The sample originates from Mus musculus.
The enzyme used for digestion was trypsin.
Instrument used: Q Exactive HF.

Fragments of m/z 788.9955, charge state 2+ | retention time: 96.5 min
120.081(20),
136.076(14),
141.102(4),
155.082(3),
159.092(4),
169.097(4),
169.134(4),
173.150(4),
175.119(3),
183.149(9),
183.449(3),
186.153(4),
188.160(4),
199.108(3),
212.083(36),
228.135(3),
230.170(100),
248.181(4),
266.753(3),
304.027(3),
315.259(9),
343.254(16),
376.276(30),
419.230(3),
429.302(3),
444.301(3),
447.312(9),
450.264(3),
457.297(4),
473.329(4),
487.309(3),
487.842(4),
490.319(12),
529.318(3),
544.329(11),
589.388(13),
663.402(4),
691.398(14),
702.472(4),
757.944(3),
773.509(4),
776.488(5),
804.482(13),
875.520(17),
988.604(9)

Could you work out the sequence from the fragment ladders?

Precursor: m/z 788.9955; charge: 2+; neutral mass: 1575.976 Da.

From the C-terminus, the y series, with water plus one proton (19.018) as its origin:
y1 376.276: +357.258 = K(+229.16)
y2 490.319: +114.043 = N
y3 589.388: +99.069 = V
y4 702.472: +113.084 = L/I
y5 773.509: +71.037 = A
The last y ion falls 803.47 short of MH+, which corresponds to an open gap

b ions, from the N-terminus, starting at a proton (1.007):
b1 343.254: +342.247 = L/I with the terminal +229.16
b2 457.297: +114.043 = N
b3 544.329: +87.032 = S
b4 691.398: +147.069 = F
b5 804.482: +113.084 = L/I
b6 875.520: +71.038 = A
b7 988.604: +113.084 = L/I
Step from the final b ion to the whole peptide (MH+ - H2O): 570.37 = an open gap

With a calculated mass of 1575.975 Da, [TMT6plex]-LNSFIALVNK[TMT6plex] is the matched peptide. Note that the steps do not separate L from I.

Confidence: 99%
Peak identities: F immonium 120.081 | tag ion 230.170 | a1 315.259 | b1 343.254 | y1 376.276 | int. SFIA 419.230 | a2 429.302 | b2 457.297 | y2 490.319 | b3 544.329 | y3 589.388 | a4 663.402 | b4 691.398 | y4 702.472 | y5 773.509 | a5 776.488 | b5 804.482 | b6 875.520 | b7 988.604